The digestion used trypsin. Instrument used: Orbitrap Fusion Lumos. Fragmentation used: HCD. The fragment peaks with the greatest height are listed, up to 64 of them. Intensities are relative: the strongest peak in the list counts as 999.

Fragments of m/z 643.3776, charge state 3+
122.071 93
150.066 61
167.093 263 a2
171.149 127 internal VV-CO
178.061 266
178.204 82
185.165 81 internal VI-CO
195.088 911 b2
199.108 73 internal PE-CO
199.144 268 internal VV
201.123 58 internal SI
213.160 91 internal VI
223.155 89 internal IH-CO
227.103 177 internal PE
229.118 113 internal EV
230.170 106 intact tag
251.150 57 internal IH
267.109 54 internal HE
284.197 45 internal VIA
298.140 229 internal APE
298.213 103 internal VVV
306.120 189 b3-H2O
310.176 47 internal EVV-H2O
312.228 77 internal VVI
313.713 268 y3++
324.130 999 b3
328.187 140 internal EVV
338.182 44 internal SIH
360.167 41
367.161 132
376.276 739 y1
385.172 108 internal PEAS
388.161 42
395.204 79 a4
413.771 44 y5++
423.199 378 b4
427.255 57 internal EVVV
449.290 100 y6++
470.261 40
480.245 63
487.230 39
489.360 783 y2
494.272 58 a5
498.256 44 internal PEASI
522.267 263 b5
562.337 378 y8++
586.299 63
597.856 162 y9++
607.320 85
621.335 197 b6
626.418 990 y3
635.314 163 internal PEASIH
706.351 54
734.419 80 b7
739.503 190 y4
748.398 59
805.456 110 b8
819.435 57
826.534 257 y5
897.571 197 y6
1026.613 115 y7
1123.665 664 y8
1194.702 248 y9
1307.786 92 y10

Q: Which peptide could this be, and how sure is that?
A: GHEVVVIAPEASIHIK(tmt)
Probability correct: 99%

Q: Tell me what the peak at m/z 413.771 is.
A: At m/z 413.771: y5++, corresponding to the last 5 residues (SIHIK), charge 2+.